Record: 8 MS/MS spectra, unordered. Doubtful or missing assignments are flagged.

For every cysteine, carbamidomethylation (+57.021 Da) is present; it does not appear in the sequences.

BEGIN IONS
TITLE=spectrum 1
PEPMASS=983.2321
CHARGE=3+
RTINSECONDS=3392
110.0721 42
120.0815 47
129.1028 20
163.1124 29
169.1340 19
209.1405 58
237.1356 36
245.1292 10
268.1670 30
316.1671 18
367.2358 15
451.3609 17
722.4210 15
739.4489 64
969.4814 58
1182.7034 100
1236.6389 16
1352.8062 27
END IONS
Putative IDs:
* HVSLEGFAQPVAVFLGIPFAKPPLGSLR: 60%
Annotation: 110.07 [immonium H]; 120.08 [immonium F]; 209.14 [a2]; 237.14 [b2]; 245.13 [internal PF]; 268.17 [internal PVA]; 316.17 [internal PFA]; 367.24 [internal PVAV]; 722.42 [y7-NH3]; 739.45 [y7]; 969.48 [b9]; 1182.70 [y11]; 1236.64 [b12]; 1352.81 [y13]

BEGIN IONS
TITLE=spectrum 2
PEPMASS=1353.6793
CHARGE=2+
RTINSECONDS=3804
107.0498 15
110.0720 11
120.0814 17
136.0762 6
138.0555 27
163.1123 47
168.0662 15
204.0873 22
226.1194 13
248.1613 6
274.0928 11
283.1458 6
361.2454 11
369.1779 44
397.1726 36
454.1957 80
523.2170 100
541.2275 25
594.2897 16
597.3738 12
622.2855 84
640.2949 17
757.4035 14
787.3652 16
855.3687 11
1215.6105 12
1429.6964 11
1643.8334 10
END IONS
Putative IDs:
* [Gln->pyro-Glu]-QGDLGSVFYLTLDVLETDCHVLTK: 99%
Modifications: cyclisation to pyroglutamate on the N-terminus
Chemical formula: C121H188N28O40S
Precursor mass error: +6.7 ppm
Matched intensity: 74%
Backbone bonds with an ion: 12 of 23
Organism: Equus caballus
Residues the ladder does not order: Q1-L4, Y9-L10, T11-L12, D13-V14, L15-D18, H20-V21, T23-K24
Annotation: 110.07 [immonium H]; 120.08 [immonium F]; 136.08 [immonium Y]; 248.16 [y2]; 361.25 [y3]; 369.18 [a4]; 397.17 [b4]; 454.20 [b5]; 523.22 [b6-H2O]; 541.23 [b6]; 597.37 [y5]; 622.29 [b7-H2O]; 640.29 [b7]; 757.40 [y6]; 787.37 [b8]; 1215.61 [y10]; 1429.70 [y12]; 1643.83 [y14]

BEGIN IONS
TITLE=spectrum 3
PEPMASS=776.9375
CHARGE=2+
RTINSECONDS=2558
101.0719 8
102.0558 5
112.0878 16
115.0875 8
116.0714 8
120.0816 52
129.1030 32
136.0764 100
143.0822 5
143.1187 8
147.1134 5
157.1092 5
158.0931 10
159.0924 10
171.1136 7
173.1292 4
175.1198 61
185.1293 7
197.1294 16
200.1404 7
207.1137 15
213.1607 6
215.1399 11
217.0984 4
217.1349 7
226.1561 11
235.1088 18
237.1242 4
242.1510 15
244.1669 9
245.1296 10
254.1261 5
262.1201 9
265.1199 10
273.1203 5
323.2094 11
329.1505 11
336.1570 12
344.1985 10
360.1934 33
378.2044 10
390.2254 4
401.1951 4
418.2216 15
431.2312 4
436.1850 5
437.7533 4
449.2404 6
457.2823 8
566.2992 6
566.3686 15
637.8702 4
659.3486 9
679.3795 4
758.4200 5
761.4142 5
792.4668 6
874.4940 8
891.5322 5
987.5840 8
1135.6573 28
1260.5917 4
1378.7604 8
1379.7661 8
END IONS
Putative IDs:
* FNRPFVLIIYDR: 99%
Modifications: none
Chemical formula: C75H113N19O17
Precursor mass error: +2.7 ppm
Matched intensity: 55%
Backbone bonds with an ion: 7 of 11
Residues the ladder does not order: F1-N2, P4-F5, I9-D11
Annotation: 112.09 [immonium R-NH3]; 120.08 [immonium F]; 136.08 [immonium Y]; 157.11 [y1-H2O]; 158.09 [y1-NH3]; 175.12 [y1]; 213.16 [internal VL]; 217.13 [internal PF-CO]; 245.13 [internal PF]; 262.12 [b2]; 273.12 [y2-NH3]; 344.20 [internal PFV]; 390.23 [a3]; 401.20 [b3-NH3]; 418.22 [b3]; 436.19 [y3-NH3]; 437.75 [b7(2+)]; 457.28 [internal PFVL]; 566.30 [y4]; 637.87 [y10-NH3(2+)]; 679.38 [y5]; 761.41 [b6]; 792.47 [y6]; 874.49 [b7]; 891.53 [y7]; 987.58 [b8]; 1135.66 [y9]; 1378.76 [b11]; 1379.77 [b11 iso1]

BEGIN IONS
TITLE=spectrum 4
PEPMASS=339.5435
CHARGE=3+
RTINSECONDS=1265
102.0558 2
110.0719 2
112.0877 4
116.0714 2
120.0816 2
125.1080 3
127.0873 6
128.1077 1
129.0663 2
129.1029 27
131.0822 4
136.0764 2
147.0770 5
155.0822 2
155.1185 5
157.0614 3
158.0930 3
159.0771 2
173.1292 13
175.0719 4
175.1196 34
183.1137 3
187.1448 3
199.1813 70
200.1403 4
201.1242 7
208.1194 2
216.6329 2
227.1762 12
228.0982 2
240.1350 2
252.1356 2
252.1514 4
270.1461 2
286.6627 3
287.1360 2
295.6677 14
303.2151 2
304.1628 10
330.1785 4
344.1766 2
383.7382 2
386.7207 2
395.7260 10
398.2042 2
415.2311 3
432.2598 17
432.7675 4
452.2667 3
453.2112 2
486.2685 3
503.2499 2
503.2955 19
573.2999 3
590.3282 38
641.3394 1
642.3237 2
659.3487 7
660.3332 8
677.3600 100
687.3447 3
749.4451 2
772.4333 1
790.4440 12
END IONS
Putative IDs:
* ILLSSAKER: 99%
Modifications: none
Chemical formula: C44H81N13O14
Precursor mass error: +6.0 ppm
Matched intensity: 83%
Backbone bonds with an ion: 8 of 8
Organism: Equus caballus
Residues the ladder does not order: none
Annotation: 102.06 [immonium E]; 112.09 [immonium R-NH3]; 131.08 [internal SA-CO]; 147.08 [internal SS-CO]; 157.06 [internal SS-H2O]; 158.09 [y1-NH3]; 159.08 [internal SA]; 173.13 [internal LS-CO]; 175.07 [internal SS]; 175.12 [y1]; 183.11 [internal LS-H2O]; 199.18 [a2]; 200.14 [internal AK]; 201.12 [internal LS]; 208.12 [y3-NH3(2+)]; 216.63 [y3(2+)]; 227.18 [b2]; 252.15 [y4(2+)]; 286.66 [y5-H2O(2+)]; 287.14 [y2-NH3]; 295.67 [y5(2+)]; 304.16 [y2]; 330.18 [y6-H2O(2+)]; 386.72 [y7-H2O(2+)]; 395.73 [y7(2+)]; 415.23 [y3-NH3]; 432.26 [y3]; 452.27 [y8(2+)]; 486.27 [y4-NH3]; 503.30 [y4]; 573.30 [y5-NH3]; 590.33 [y5]; 659.35 [y6-H2O]; 660.33 [y6-NH3]; 677.36 [y6]; 772.43 [y7-H2O]; 790.44 [y7]

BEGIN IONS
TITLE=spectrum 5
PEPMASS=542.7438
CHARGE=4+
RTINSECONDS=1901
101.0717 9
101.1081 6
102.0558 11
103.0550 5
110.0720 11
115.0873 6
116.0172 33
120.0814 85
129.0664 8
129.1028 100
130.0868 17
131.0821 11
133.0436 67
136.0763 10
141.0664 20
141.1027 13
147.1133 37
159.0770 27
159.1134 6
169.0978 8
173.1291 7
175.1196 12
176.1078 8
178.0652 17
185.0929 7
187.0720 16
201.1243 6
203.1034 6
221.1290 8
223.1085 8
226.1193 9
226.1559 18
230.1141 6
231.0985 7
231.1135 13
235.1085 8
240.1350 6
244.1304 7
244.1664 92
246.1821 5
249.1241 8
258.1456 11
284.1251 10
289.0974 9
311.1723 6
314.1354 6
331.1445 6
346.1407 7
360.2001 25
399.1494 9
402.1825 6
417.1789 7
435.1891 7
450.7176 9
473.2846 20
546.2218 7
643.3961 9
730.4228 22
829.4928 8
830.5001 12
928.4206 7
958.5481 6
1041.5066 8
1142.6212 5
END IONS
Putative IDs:
* ADFTECCPADDKAGCLIPK: 60%
Annotation: 101.11 [immonium K]; 102.06 [immonium E]; 120.08 [immonium F]; 129.10 [y1-H2O]; 130.09 [y1-NH3]; 133.04 [immonium C(cam)]; 147.11 [y1]; 159.08 [a2]; 187.07 [b2]; 226.16 [y2-H2O]; 244.17 [y2]; 284.13 [internal PAD]; 289.10 [internal AGC]; 331.14 [internal GCL]; 399.15 [internal PADD]; 402.18 [internal AGCL]; 417.18 [b4-H2O]; 435.19 [b4]; 546.22 [b5-H2O]

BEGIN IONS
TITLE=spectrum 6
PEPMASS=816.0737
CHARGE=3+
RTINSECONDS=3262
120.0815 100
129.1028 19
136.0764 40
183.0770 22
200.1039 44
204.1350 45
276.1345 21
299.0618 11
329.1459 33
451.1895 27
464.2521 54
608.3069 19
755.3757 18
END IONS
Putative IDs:
* AQEIFGSDENLVFQLFGSPYGK: 90%
Modifications: none
Chemical formula: C113H164N26O35
Precursor mass error: +5.7 ppm
Matched intensity: 91%
Backbone bonds with an ion: 6 of 21
Organism: Equus caballus
Residues the ladder does not order: A1-Q2, I4-L15, G17-S18, P19-Y20, G21-K22
Annotation: 120.08 [immonium F]; 129.10 [y1-H2O]; 136.08 [immonium Y]; 183.08 [b2-NH3]; 200.10 [b2]; 204.14 [y2]; 276.13 [internal FQ]; 329.15 [b3]; 464.25 [y4]; 608.31 [y6]; 755.38 [y7]

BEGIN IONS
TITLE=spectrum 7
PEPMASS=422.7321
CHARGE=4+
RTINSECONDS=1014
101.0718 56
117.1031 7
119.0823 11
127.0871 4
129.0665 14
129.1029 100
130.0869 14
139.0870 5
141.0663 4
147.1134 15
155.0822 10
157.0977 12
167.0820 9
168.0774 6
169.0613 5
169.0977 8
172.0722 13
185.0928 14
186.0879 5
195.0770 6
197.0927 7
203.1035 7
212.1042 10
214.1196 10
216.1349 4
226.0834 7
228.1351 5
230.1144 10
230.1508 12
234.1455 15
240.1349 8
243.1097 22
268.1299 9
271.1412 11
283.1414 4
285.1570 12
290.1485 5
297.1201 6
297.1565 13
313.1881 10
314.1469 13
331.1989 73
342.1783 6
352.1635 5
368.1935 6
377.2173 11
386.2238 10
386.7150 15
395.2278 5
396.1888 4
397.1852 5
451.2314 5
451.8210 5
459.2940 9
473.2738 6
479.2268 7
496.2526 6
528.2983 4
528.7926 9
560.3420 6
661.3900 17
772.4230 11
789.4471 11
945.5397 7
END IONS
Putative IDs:
* VNGAATTQGVQTTKPSK: 99%
Modifications: none
Chemical formula: C70H122N22O26
Precursor mass error: +5.5 ppm
Matched intensity: 79%
Backbone bonds with an ion: 11 of 16
Organism: Equus caballus
Residues the ladder does not order: V1-N2, A5-Q8, G9-V10
Annotation: 101.07 [immonium Q]; 129.07 [internal GA]; 129.10 [y1-H2O]; 130.09 [y1-NH3]; 147.11 [y1]; 157.10 [y3-H2O(2+)]; 167.08 [internal PS-H2O]; 172.07 [internal NG]; 185.09 [internal PS]; 186.09 [internal QG]; 197.09 [b2-NH3]; 203.10 [internal TT]; 212.10 [internal TQ-H2O]; 214.12 [b2]; 216.13 [y2-H2O]; 228.14 [internal VQ]; 230.11 [internal TQ]; 230.15 [y4(2+)]; 234.15 [y2]; 243.11 [internal NGA]; 271.14 [b3]; 285.16 [internal QGV]; 313.19 [y3-H2O]; 314.15 [internal NGAA]; 331.20 [y3]; 342.18 [b4]; 386.22 [y7-H2O(2+)]; 386.72 [y7-NH3(2+)]; 395.23 [y7(2+)]; 396.19 [b5-NH3]; 459.29 [y4]; 473.27 [y9(2+)]; 496.25 [b6-H2O]; 528.30 [y10-H2O(2+)]; 528.79 [y10-NH3(2+)]; 560.34 [y5]; 661.39 [y6]; 772.42 [y7-NH3]; 789.45 [y7]; 945.54 [y9]

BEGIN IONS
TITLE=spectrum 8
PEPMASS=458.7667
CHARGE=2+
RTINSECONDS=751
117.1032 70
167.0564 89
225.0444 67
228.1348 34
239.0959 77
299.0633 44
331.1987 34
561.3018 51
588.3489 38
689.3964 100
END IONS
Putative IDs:
* VQTTRPSK: 90%
Modifications: none
Chemical formula: C38H69N13O13
Precursor mass error: +5.5 ppm
Matched intensity: 34%
Backbone bonds with an ion: 3 of 7
Residues the ladder does not order: V1-Q2, T4-R5, P6-K8
Annotation: 228.13 [b2]; 331.20 [y3]; 588.35 [y5]; 689.40 [y6]

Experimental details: The sample was sourced from Equus caballus. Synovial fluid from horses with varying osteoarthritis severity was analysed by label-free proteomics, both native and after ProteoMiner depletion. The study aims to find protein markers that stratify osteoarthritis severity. The protease here was trypsin. The measurements were made on Q Exactive.